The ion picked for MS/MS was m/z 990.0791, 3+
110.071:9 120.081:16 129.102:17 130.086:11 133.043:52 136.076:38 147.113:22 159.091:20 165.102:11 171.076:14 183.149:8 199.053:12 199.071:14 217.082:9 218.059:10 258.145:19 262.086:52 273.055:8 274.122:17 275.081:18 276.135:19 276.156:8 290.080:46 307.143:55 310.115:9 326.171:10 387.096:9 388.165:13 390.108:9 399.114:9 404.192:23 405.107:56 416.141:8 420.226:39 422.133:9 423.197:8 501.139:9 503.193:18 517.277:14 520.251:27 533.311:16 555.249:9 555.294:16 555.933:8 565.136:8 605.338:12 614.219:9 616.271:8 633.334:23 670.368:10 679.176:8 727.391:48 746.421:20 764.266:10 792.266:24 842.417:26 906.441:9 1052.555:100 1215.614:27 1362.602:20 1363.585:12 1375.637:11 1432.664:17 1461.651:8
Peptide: C(+57.02)EDC(+57.02)GGLLSEGDN(+0.98)QGC(+57.02)YPLDGHILC(+57.02)K - 65%; alternatively C(+57.02)EDC(+57.02)GGLLSEGDNQ(+0.98)GC(+57.02)YPLDGHILC(+57.02)K - 25%; alternatively C(+57.02)EDC(+57.02)GGLLSEGDNQGC(+57.02)YPLDGHILC(+57.02)K as its M+1 isotope - 5%
From protein: Lipoma-preferred partner (LPP, Q93052)
Residues: 569-594
Organism: Homo sapiens
Ion assignments for the leading candidate:
110.071 9 immonium H
120.081 16 n/a
129.102 17 y1-H2O
130.086 11 y1-NH3
133.043 52 a1
136.076 38 immonium Y
147.113 22 y1
159.091 20 n/a
165.102 11 n/a
171.076 14 n/a
183.149 8 n/a
199.053 12 n/a
199.071 14 internal SE-H2O
217.082 9 internal SE
218.059 10 internal C(+57.02)G
258.145 19 n/a
262.086 52 a2
273.055 8 n/a
274.122 17 internal LC(+57.02)
275.081 18 internal C(+57.02)GG
276.135 19 n/a
276.156 8 n/a
290.080 46 b2
307.143 55 y2
310.115 9 internal DGH
326.171 10 internal PLD
387.096 9 b3-H2O
388.165 13 internal C(+57.02)GGL
390.108 9 internal DC(+57.02)GG
399.114 9 n/a
404.192 23 n/a
405.107 56 b3
416.141 8 internal GDN(+0.98)Q
420.226 39 y3
422.133 9 n/a
423.197 8 internal LDGH
501.139 9 n/a
503.193 18 n/a
517.277 14 n/a
520.251 27 internal PLDGH
533.311 16 y4
555.249 9 n/a
555.294 16 n/a
555.933 8 n/a
565.136 8 b4
605.338 12 n/a
614.219 9 n/a
616.271 8 n/a
633.334 23 internal PLDGHI
670.368 10 y5
679.176 8 b6
727.391 48 y6
746.421 20 n/a
764.266 10 a7
792.266 24 b7
842.417 26 y7
906.441 9 n/a
1052.555 100 y9
1215.614 27 y10
1362.602 20 n/a
1363.585 12 n/a
1375.637 11 y11
1432.664 17 y12
1461.651 8 n/a

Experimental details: Species: Homo sapiens. Conditions of this sample: clinical group: histologically normal; time: adult; material: rectum; extract: basic reversed-phase peptide fractionation; method: basic reversed-phase fractionation, LTQ Orbitrap Elite; fraction: 04. The digestion used trypsin. Ions fragmented via HCD.